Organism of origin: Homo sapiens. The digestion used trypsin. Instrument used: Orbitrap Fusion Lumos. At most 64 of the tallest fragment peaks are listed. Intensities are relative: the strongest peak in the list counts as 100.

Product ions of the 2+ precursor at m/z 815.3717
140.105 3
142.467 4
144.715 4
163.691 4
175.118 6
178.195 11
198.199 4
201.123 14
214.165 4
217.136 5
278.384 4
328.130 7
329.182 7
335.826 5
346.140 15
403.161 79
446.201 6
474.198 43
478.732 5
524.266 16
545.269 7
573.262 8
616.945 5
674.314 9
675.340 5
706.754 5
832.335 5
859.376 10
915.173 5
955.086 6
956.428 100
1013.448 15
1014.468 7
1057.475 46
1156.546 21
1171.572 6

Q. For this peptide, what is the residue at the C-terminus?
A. R, arginine.

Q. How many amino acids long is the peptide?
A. Its length is 15 residues.

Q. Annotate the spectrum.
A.
y1 +R	175.118
y4 +FMA	524.266
y7 +GYD	859.376
y8 +P	956.428
y9 +T	1057.475
y10 +V	1156.546
b3 +[-17.0265]-QSF	346.140
b4 +G	403.161
b5 +A	474.198
b6 +V	573.262
b7 +T	674.314
b3-H2O	328.130
a5	446.201
a6	545.269
internal VT	201.123
internal GAVT	329.182

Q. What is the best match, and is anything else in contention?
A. {"[-17.0265]-QSFGAVTPGYDFMAR": 0.99}

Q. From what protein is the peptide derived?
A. Patatin-like phospholipase domain-containing protein 4 (PNPLA4, P41247), residues 76 to 90.

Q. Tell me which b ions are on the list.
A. b3, b4, b5, b6 and b7.

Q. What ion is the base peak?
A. m/z 956.428: y8, the last 8 residues (PGYDFMAR), charge 1+.